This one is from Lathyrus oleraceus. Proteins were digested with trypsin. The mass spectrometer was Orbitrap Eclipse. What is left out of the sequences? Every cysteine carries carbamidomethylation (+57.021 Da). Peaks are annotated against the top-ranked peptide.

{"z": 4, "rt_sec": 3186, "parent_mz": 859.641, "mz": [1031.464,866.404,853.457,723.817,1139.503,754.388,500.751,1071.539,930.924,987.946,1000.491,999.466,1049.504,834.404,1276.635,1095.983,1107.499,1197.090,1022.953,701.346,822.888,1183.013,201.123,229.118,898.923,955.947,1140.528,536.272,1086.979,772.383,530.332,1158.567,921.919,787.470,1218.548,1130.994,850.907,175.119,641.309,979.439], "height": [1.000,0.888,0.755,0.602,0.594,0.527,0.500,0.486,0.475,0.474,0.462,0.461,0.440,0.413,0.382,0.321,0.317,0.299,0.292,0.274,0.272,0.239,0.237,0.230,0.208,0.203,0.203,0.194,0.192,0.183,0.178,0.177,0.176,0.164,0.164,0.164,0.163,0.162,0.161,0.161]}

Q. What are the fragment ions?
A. 175.119 = y1, 530.332 = y4, 787.470 = y6, 701.346 = y11²⁺, 822.888 = y13²⁺, 866.404 = y14²⁺, 930.924 = y15²⁺, 987.946 = y16²⁺, 1031.464 = y17²⁺, 1095.983 = y18²⁺, 1139.503 = y19²⁺, 1218.548 = y21²⁺, 229.118 = b2, 641.309 = b6, 754.388 = b7, 853.457 = b8, 1000.491 = b9, 500.751 = b9²⁺, 1071.539 = b10, 536.272 = b10²⁺, 1158.567 = b11, 1183.013 = b22²⁺, 834.404 = y14-CH4SO²⁺, 898.923 = y15-CH4SO²⁺, 921.919 = y15-H2O²⁺, 955.947 = y16-CH4SO²⁺, 979.439 = y16-NH3²⁺, 999.466 = y17-CH4SO²⁺, 1022.953 = y17-NH3²⁺, 1086.979 = y18-H2O²⁺, 1107.499 = y19-CH4SO²⁺, 1130.994 = y19-NH3²⁺, 201.123 = a2

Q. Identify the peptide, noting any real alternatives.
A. VEAFHGLVM[+15.9949]ASSESNESNESNEHM[+15.9949]KELLER - very high

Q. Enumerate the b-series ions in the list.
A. b2, b6, b7, b8, b9, b10, b11 and b22.